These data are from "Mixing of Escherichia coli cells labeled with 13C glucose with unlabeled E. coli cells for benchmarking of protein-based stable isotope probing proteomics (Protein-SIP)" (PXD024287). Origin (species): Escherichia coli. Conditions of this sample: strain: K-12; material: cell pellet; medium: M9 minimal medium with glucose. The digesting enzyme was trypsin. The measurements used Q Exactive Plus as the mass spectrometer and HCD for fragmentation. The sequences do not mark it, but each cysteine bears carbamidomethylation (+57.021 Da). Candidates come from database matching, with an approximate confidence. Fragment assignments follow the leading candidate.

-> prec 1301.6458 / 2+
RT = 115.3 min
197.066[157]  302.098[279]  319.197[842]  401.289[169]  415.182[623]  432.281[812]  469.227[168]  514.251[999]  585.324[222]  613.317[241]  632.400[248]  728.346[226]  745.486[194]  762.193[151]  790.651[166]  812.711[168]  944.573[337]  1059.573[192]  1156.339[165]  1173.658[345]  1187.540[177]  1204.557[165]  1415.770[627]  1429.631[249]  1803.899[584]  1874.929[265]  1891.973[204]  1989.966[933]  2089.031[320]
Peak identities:
302.10  N(deam)GE internal
319.20  y3
415.18  N(deam)GEL internal
432.28  y4
514.25  b5
585.32  a6
613.32  b6
632.40  y6
728.35  b7
745.49  y7
944.57  y9
1173.66  y11
1187.54  b11
1415.77  y13
1429.63  b13
1803.90  y16
1874.93  y17
1989.97  y18
2089.03  y19
Peptide matches: {"VN(deam)GELVDACDLIENDAQLSIITAK": 0.85}
Molecular formula: C110H184N28O42S; Intensity explained: 83%; Cleavages seen: 11 of 23; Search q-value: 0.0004; Source protein: Threonine--tRNA ligase (thrS, Q8XE27); Location: 40-63; Taxon: Escherichia coli; Measured neutral mass: 2601.277 Da